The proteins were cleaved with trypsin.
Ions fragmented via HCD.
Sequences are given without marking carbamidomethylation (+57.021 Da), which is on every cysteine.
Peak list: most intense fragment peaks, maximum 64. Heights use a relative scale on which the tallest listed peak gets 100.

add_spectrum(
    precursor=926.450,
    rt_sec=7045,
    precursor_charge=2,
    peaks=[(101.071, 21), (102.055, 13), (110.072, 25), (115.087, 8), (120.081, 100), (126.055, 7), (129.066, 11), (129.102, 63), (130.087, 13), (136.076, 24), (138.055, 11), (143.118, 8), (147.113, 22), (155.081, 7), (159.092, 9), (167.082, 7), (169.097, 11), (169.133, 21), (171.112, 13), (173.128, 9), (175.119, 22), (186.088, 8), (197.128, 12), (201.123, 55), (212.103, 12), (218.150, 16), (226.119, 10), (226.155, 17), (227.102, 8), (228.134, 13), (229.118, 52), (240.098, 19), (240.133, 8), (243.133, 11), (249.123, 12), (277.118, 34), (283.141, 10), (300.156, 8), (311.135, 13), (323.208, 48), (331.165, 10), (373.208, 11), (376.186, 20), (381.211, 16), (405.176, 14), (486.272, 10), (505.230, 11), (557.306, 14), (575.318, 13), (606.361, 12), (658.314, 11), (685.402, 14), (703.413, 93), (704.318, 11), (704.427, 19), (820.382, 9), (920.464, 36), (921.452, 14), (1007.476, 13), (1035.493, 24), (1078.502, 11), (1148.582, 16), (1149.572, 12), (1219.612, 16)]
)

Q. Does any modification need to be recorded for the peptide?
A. Negative.

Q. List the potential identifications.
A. DLFEQALDGCPPKYAK [high]

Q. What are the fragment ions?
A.
ion	m/z
Q immonium	101.071
E immonium	102.055
F immonium	120.081
y1-H2O	129.102
y1-NH3	130.087
Y immonium	136.076
y1	147.113
a2	201.123
y2	218.150
int(PK)	226.155
b2	229.118
int(FE-CO)	249.123
int(FE)	277.118
int(ALD)	300.156
int(PPK)	323.208
b3	376.186
y3	381.211
int(FEQ)	405.176
int(PPKY)	486.272
b4	505.230
int(PPKYA)	557.306
y5	606.361
y6	703.413
b6	704.318
y8	920.464
y9	1035.493
y10	1148.582
y11	1219.612

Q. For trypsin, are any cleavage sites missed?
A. 1 found, after K13.

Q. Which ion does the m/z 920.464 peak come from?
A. The ion at m/z 920.464 is y8, corresponding to the last 8 residues (GCPPKYAK), charge 1+.

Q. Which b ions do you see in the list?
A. b2, b3, b4 and b6.